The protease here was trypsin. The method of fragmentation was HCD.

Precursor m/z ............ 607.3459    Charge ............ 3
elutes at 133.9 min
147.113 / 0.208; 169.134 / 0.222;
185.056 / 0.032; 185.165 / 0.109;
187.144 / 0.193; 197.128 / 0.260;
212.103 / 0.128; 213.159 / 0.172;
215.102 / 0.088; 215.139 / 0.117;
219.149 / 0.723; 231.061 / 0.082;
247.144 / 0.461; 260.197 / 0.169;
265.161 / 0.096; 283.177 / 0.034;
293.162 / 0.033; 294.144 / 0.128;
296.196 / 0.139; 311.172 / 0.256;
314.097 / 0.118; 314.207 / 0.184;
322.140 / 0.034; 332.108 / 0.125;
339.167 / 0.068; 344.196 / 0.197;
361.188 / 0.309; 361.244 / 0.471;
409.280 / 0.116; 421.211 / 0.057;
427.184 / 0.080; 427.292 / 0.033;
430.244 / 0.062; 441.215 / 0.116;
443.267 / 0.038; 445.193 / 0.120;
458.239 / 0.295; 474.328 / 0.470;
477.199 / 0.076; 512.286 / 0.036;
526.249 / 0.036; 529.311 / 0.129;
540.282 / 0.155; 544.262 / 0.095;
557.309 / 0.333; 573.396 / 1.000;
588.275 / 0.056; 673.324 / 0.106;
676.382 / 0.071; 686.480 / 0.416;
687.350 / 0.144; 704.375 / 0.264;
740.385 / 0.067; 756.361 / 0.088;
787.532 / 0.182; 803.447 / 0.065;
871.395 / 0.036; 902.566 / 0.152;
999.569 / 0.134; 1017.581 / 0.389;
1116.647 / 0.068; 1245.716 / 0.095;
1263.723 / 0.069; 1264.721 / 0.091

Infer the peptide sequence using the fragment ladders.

The precursor appears at m/z 607.3459 with charge 3+; its neutral mass is 1819.016 Da.

The y ions, taken from the C-terminus, build up from water plus a proton (19.018):
y1 147.113: +128.095 = K
y2 260.197: +113.084 = L/I
y3 361.244: +101.047 = T
y4 474.328: +113.084 = L/I
y5 573.396: +99.068 = V
y6 686.480: +113.084 = L/I
y7 787.532: +101.052 = T
y9 1017.581: +230.049 = possibly D + D
y10 1116.647: +99.066 = V
y11 1263.723: +147.076 = F
What remains between the final y ion and the whole peptide (MH+)? 556.30 = a stretch that the mass alone does not identify

b fragments, read from the N-terminus, starting with one proton (1.007):
b2 247.144: +246.137 = possibly F + V
b3 361.188: +114.044 = N
b4 458.239: +97.051 = P
b5 557.309: +99.070 = V
b6 704.375: +147.066 = F
b7 803.447: +99.072 = V

Putting the steps together: [246.137 Da]NPVFV[230.049 Da]TLVLTLK. This is not a full sequence. Leu and Ile weigh the same, so both are written L.

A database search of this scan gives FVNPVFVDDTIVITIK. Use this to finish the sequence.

246.137 Da is FV, whose residues add up to 246.137.
230.049 Da is DD, whose residues add up to 230.054.
The whole peptide comes to 1819.013 Da, against 1819.016 measured.

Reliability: very strong, 99%
Peak identities: 573.396 y5, 219.149 a2, 361.244 y3, 474.328 y4, 247.144 b2, 686.480 y6, 1017.581 y9, 557.309 b5, 361.188 b3, 458.239 b4, 704.375 b6, 197.128 int(PV), 311.172 int(VNP), 169.134 int(PV-CO), 147.113 y1, 344.196 int(PVF), 187.144 int(TI-CO), 314.207 int(TIV), 787.532 y7, 213.159 int(IV), 260.197 y2, 540.282 b5-NH3, 687.350 b6-NH3, 296.196 int(TIV-H2O), 999.569 y9-H2O, 529.311 a5, 212.103 int(NP), 332.108 int(DDT), 445.193 int(DDTI), 314.097 int(DDT-H2O), 215.139 int(TI), 441.215 b4-NH3, 185.165 int(IV-CO), 1245.716 y11-H2O, 1264.721 y11 13C, 215.102 int(VD), 231.061 int(DD), 477.199 int(FVDD), 676.382 a6, 1263.723 y11, 1116.647 y10, 803.447 b7, 430.244 a4, 443.267 y8-NH3++, 427.292 int(TIVI)